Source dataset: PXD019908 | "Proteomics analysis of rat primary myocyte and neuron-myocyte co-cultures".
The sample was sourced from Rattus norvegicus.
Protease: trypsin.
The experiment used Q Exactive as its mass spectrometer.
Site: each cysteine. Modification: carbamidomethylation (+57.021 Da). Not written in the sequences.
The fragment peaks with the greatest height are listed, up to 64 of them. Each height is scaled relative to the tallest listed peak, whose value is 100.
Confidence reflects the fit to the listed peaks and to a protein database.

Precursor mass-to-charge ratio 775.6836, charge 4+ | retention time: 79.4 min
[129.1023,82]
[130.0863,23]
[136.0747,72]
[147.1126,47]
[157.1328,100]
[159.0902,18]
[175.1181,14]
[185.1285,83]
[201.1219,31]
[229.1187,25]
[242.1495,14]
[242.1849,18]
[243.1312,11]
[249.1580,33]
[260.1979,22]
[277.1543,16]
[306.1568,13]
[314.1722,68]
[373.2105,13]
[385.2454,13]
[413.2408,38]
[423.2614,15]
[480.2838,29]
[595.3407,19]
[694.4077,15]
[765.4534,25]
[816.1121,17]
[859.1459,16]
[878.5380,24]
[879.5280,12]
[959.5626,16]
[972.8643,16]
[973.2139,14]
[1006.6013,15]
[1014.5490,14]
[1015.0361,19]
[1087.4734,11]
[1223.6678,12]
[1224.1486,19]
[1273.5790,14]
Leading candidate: ALEVIKPAHILQEKEEQHQLAVTAYIK
P(correct): 99%
Runners-up: nothing close
Chemical formula: C141H231N37O41; Calculated mass: 3098.7128 Da; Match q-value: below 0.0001; Organism: Rattus norvegicus
Fragment matches:
[129.1023,82] [y1-H2O]
[130.0863,23] [y1-NH3]
[136.0747,72] [immonium Y]
[147.1126,47] [y1]
[157.1328,100] [a2]
[159.0902,18] [?]
[175.1181,14] [?]
[185.1285,83] [b2]
[201.1219,31] [internal-VT]
[229.1187,25] [internal-EV]
[242.1495,14] [internal-LQ]
[242.1849,18] [y2-H2O]
[243.1312,11] [?]
[249.1580,33] [?]
[260.1979,22] [y2]
[277.1543,16] [internal-YI]
[306.1568,13] [internal-PAH]
[314.1722,68] [b3]
[373.2105,13] [?]
[385.2454,13] [a4]
[413.2408,38] [b4]
[423.2614,15] [y3]
[480.2838,29] [b9^2]
[595.3407,19] [y5]
[694.4077,15] [y6]
[765.4534,25] [y7]
[816.1121,17] [y21^3]
[859.1459,16] [?]
[878.5380,24] [y8]
[879.5280,12] [?]
[959.5626,16] [b9]
[972.8643,16] [?]
[973.2139,14] [?]
[1006.6013,15] [y9]
[1014.5490,14] [y17^2]
[1015.0361,19] [?]
[1087.4734,11] [?]
[1223.6678,12] [y21^2]
[1224.1486,19] [?]
[1273.5790,14] [?]